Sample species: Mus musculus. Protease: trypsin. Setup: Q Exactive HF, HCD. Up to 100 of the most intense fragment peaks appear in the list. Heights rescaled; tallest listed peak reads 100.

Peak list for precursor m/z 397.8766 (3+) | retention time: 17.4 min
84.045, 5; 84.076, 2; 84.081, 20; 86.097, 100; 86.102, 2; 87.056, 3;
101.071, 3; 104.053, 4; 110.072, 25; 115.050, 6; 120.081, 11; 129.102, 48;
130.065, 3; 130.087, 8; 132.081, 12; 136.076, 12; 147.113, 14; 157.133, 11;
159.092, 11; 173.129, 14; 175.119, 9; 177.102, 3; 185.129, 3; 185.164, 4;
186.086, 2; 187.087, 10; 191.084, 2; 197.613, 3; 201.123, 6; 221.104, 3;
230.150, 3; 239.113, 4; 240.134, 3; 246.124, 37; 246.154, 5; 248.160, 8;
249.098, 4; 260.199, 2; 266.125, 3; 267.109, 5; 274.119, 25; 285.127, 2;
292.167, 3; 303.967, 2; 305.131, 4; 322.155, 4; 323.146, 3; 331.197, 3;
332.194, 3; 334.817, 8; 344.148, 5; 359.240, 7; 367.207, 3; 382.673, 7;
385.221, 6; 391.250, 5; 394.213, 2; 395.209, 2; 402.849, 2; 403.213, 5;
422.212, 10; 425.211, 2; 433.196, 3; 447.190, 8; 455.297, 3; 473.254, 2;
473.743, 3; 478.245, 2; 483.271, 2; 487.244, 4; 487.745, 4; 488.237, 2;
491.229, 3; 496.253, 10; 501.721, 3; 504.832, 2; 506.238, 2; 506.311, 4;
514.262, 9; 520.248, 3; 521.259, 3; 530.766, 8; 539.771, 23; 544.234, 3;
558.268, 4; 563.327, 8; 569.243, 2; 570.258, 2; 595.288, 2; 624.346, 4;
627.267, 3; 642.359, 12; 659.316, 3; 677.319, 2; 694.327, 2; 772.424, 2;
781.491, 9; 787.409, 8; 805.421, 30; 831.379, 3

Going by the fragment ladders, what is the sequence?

Neutral mass 1190.608 Da (precursor m/z 397.8766, 3+).

y ladder from the C-terminus, baseline water + proton = 19.018:
y1 147.113: +128.095 = K
y2 248.160: +101.047 = T
y3 385.221: +137.061 = H
y4 514.262: +129.041 = E
y5 642.359: +128.097 = K
y6 805.421: +163.062 = Y
From the final y ion to the whole peptide (MH+): 386.19 = an open gap

The steps fix [386.19 Da]YKEHTK, where a mass stands for residues that they leave open.

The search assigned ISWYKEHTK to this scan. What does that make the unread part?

- ISW: calculated 386.195, observed 386.19
Total: 1190.608 Da calculated, 1190.608 Da from the precursor.

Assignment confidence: 99%
Marked peaks: y1 (147.113), y2 (248.160), y3 (385.221), y4 (514.262), y5 (642.359), y6 (805.421), y6 2+ (403.213), y7 2+ (496.253), y8 2+ (539.771), b2 (201.123), y1-H2O (129.102), y1-NH3 (130.087), y2-H2O (230.150), y3-H2O (367.207), y5-H2O (624.346), y6-H2O (787.409), y6-H2O 2+ (394.213), y7-H2O 2+ (487.244), y7-NH3 2+ (487.745), y8-H2O 2+ (530.766), a2 (173.129), int(HT-H2O) (221.104), int(HT) (239.113), int(SW-CO) (246.124), int(EH-H2O) (249.098), int(EH) (267.109), int(SW) (274.119), int(YK) (292.167), int(WYK) (478.245), int(YKEH) (558.268), imm E-H2O (84.045), imm K-NH3 (84.081), imm L/I (86.097), imm H (110.072), imm Y (136.076), imm W (159.092)